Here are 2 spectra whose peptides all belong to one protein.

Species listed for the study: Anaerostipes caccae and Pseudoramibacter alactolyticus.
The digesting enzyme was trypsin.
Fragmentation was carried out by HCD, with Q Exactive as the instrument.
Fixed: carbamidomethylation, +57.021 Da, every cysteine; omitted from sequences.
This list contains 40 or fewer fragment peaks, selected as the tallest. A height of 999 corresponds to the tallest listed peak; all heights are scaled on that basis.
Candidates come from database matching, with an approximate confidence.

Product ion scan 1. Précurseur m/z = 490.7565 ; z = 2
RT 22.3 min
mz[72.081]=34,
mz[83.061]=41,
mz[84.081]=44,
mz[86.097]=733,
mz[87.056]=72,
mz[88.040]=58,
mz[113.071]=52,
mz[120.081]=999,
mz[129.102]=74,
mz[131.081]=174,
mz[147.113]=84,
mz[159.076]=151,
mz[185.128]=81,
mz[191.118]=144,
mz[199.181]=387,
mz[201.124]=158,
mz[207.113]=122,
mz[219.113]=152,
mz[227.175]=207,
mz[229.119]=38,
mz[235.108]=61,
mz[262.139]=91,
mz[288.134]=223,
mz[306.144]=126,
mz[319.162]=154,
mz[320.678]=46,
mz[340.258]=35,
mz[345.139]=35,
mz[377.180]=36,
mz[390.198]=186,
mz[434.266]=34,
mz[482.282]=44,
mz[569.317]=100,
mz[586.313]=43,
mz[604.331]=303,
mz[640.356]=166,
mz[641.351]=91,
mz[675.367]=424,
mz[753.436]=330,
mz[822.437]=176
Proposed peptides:
  ASFALTAGDK (near certain)
Interpreted peaks: {"y1": 147.113, "y2": 262.139, "y3": 319.162, "y4": 390.198, "y6": 604.331, "y7": 675.367, "y8": 822.437, "b2": 159.076, "b3": 306.144, "b4": 377.180, "y1-H2O": 129.102, "b3-H2O": 288.134, "a2": 131.081, "internal AL": 185.128, "internal FA-CO": 191.118, "internal SF-CO": 207.113, "internal FA": 219.113, "internal SF": 235.108, "internal TAGD": 345.139, "imm. K-NH3": 84.081, "imm. L/I": 86.097, "imm. D": 88.040, "imm. F": 120.081}

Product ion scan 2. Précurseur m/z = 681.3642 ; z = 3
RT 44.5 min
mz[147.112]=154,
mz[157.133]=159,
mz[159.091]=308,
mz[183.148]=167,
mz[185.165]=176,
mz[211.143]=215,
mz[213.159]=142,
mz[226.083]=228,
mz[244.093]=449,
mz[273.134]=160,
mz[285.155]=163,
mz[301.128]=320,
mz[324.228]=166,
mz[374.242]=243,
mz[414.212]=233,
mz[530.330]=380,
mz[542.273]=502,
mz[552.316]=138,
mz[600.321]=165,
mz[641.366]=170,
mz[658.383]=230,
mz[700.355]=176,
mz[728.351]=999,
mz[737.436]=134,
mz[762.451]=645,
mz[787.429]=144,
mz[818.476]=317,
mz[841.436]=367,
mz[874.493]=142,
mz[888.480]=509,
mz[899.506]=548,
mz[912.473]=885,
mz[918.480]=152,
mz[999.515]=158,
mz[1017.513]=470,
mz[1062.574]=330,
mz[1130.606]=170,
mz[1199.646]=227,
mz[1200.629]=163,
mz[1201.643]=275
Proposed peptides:
  HYIQWIAIETEQGVQVK (near certain)
Interpreted peaks: {"y1": 147.112, "y3": 374.242, "y5": 530.330, "y6": 658.383, "y7": 787.429, "y8": 888.480, "y9": 1017.513, "y10": 1130.606, "y11": 1201.643, "b2": 301.128, "b3": 414.212, "b4": 542.273, "b5": 728.351, "b6": 841.436, "b7": 912.473, "y6-NH3": 641.366, "y9-H2O": 999.515, "a2": 273.134, "a5": 700.355, "internal QGV": 285.155, "imm. W": 159.091}

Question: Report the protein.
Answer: Putative superoxide reductase (HMP0721_1220, E6MGT7, Pseudoramibacter alactolyticus).

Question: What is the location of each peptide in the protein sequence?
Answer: HYIQWIAIETEQGVQVK (72-88), ASFALTAGDK (98-107).

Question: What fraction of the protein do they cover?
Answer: 27 of 125 residues, which is 22%.